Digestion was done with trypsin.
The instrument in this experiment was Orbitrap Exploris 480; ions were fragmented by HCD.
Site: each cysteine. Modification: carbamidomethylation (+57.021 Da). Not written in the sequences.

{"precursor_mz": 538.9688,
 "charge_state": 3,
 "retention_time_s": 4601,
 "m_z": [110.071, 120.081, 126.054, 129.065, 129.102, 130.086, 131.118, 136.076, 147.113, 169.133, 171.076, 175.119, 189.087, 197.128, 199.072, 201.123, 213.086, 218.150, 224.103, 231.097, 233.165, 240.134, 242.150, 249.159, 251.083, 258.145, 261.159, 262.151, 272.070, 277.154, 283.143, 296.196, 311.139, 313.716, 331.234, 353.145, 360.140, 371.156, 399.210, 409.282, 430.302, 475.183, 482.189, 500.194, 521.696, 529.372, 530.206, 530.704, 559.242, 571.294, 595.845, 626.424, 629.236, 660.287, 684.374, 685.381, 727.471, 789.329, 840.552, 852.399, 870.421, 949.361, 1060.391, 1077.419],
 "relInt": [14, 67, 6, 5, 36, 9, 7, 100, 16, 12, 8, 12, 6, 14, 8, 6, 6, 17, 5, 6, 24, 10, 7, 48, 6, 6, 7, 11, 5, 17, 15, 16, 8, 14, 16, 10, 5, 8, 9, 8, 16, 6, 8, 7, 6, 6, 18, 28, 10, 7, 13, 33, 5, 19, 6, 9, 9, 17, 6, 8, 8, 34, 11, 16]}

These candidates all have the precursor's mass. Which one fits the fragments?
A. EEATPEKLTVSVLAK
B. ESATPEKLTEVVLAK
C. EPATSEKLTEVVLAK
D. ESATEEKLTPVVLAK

Answer: D
How many b and y ions does each candidate match? 4 for A, 5 for B, 5 for C and 9 for D.

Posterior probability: 0.99
Ions assigned:
* 129.102 = y_1-H2O
* 130.086 = y_1-NH3
* 147.113 = y_1
* 189.087 = a_2
* 199.072 = b_2-H2O
* 201.123 = y_2-NH3
* 218.150 = y_2
* 296.196 = internal PVV
* 313.716 = y_6²⁺
* 331.234 = y_3
* 360.140 = internal TEE
* 371.156 = b_4-H2O
* 409.282 = internal PVVL
* 430.302 = y_4
* 500.194 = b_5-H2O
* 529.372 = y_5
* 626.424 = y_6
* 629.236 = b_6-H2O
* 727.471 = y_7
* 840.552 = y_8
* 870.421 = b_8-H2O
Further peaks fit a co-eluting peptide: LYFLQCETCHSR, 3+, precursor 538.58. Ions: y_1 175.119, y_2 262.151, b_2 277.154, y_3 399.210, y_4 559.242, y_5 660.287, y_6 789.329, y_7 949.361, y_8 1077.419